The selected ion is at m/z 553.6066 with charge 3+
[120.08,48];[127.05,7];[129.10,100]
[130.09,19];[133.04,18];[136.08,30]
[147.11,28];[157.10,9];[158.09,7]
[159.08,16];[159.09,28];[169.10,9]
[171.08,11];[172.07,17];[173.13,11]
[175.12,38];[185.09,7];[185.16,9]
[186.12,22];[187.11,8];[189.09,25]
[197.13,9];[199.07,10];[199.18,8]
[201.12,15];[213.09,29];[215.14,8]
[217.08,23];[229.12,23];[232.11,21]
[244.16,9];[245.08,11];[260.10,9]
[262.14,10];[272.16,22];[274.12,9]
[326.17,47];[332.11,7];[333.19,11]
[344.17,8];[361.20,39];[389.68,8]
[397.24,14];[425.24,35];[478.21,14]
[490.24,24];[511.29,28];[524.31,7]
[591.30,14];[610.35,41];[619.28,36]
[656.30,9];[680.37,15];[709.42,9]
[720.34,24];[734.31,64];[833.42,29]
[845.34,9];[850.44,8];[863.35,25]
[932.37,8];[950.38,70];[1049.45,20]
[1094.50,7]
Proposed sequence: GKPDLVVSEDEEWR
Chance of being right: 99%
Not ruled out: none found
Theoretical neutral mass: 1657.7948 Da
Precursor error: +1.9 ppm
Backbone bonds with an ion: 10 of 13
Source protein: acetyl-CoA C-acetyltransferase (ACAT1, A0A671W9A2)
Protein's organism: Sparus aurata
Identified fragments:
- 158.09: y(1)-NH3
- 159.09: immonium W
- 169.10: b(2)-NH3
- 175.12: y(1)
- 186.12: b(2)
- 326.17: int(PDL)
- 332.11: int(SED)
- 344.17: y(2)-NH3
- 361.20: y(2)
- 425.24: int(PDLV)
- 490.24: y(3)
- 511.29: b(5)
- 524.31: int(PDLVV)
- 610.35: b(6)
- 619.28: y(4)
- 709.42: b(7)
- 734.31: y(5)
- 845.34: y(6)-H2O
- 863.35: y(6)
- 932.37: y(7)-H2O
- 950.38: y(7)
- 1049.45: y(8)
Probable second peptide in the scan: TGLLEISEDK/2 at m/z 552.79, with y(1) 147.11, b(2) 159.08, y(2) 262.14, b(3) 272.16, y(4) 478.21, y(5) 591.30, y(6) 720.34, y(7) 833.42

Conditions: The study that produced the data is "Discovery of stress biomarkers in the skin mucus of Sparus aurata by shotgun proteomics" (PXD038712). The sample originates from Sparus aurata. Conditions of this sample: material: skin mucus; treatment: hypoxia. Enzyme: trypsin. Instrument used: Q Exactive.